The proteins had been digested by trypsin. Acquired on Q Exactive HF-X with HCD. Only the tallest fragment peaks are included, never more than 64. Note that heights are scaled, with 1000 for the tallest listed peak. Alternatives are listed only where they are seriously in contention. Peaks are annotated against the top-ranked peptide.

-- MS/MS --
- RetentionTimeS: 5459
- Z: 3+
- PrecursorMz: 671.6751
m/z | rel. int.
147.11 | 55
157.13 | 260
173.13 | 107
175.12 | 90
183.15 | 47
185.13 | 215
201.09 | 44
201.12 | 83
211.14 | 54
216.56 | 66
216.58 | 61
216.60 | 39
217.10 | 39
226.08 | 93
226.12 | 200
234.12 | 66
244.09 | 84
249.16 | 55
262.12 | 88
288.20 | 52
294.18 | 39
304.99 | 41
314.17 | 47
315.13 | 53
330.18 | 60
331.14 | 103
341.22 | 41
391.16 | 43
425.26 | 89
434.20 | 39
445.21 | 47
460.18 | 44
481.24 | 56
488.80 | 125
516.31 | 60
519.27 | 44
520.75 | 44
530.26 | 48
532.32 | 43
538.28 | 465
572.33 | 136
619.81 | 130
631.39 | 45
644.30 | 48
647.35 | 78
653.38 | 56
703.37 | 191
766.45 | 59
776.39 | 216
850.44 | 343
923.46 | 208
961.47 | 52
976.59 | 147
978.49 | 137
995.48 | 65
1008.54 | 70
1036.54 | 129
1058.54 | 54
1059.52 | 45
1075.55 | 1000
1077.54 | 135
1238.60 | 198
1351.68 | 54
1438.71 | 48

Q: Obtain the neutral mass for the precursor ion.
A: Subtract 1.00728 from the m/z and multiply the result by 3: 2012.003 Da.

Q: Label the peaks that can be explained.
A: [(175.12, "y1"), (288.20, "y2"), (425.26, "y3"), (572.33, "y4"), (703.37, "y5"), (850.44, "y6"), (978.49, "y7"), (1075.55, "y8"), (538.28, "y8^2"), (1238.60, "y9"), (619.81, "y9^2"), (1351.68, "y10"), (1438.71, "y11"), (185.13, "b2"), (314.17, "b3"), (961.47, "y7-NH3"), (481.24, "y7-NH3^2"), (1058.54, "y8-NH3"), (644.30, "b6-H2O"), (157.13, "a2"), (173.13, "int(SL-CO)"), (201.09, "int(AE)"), (201.12, "int(SL)"), (226.08, "int(EN-H2O)"), (226.12, "int(PQ)"), (234.12, "int(NF-CO)"), (244.09, "int(EN)"), (262.12, "int(NF)"), (315.13, "int(AEN)")]

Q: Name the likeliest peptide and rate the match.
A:
  LAENFSLYPQFMFHLR - very strong, 99%
Likely co-fragmented peptide: RITFEEFLPILHAVAQK, charge 3, m/z 671.38; its peaks: y1 147.11, y5 516.31, b5 647.35, y7 766.45, b6 776.39, b7 923.46, y9 976.59, b8 1036.54